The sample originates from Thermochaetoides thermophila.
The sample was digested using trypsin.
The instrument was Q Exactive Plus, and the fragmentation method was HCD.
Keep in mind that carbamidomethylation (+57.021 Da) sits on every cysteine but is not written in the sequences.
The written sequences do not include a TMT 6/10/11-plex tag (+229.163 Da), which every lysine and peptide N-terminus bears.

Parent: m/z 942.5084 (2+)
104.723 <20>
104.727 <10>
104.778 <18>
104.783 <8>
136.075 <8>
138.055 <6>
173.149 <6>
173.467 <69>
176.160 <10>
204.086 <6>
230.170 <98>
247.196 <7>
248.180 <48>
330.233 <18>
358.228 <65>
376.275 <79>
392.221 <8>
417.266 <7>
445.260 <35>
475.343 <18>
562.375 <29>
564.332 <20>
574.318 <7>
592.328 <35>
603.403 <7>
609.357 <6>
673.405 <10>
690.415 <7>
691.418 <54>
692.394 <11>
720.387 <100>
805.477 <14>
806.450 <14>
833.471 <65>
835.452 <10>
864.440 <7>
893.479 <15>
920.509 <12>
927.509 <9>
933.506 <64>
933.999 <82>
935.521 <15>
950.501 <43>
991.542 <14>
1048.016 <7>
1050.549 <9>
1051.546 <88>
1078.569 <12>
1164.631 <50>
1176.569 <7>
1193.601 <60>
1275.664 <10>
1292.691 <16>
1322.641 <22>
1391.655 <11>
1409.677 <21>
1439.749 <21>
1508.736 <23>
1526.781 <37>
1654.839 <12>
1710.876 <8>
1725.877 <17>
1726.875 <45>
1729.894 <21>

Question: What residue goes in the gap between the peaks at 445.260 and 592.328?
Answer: A difference of 147.068 is observed; it matches phenylalanine (F), residue mass 147.068.

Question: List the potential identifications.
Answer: QSFQITGSDESVK
Conf.: very high

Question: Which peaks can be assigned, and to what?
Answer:
- whole tag, 230.170
- a1+, 330.233
- b1+, 358.228
- y1+, 376.275
- a2+, 417.266
- b2+, 445.260
- y2+, 475.343
- y3+, 562.375
- a3+, 564.332
- b3-H2O+, 574.318
- b3+, 592.328
- y4-H2O+, 673.405
- y4+, 691.418
- a4+, 692.394
- b4+, 720.387
- a5+, 805.477
- y5+, 806.450
- b5+, 833.471
- y6+, 893.479
- prec-H2O++, 933.506
- prec-NH3++, 933.999
- y7+, 950.501
- b7+, 991.542
- y8+, 1051.546
- b8+, 1078.569
- y9+, 1164.631
- b9-NH3+, 1176.569
- b9+, 1193.601
- y10-NH3+, 1275.664
- y10+, 1292.691
- b10+, 1322.641
- b11-H2O+, 1391.655
- b11+, 1409.677
- y11+, 1439.749
- b12+, 1508.736
- y12+, 1526.781

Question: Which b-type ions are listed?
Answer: b1, b2, b3, b4, b5, b7, b8, b9, b10, b11 and b12.

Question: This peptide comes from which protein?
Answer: KH RNA-binding domain-containing protein (CTHT_0029580, G0S8E3, Chaetomium thermophilum), residues 445 to 457.

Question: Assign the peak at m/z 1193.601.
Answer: Peak m/z 1193.601 -> b9+: the first 9 residues (QSFQITGSD), charge 1+.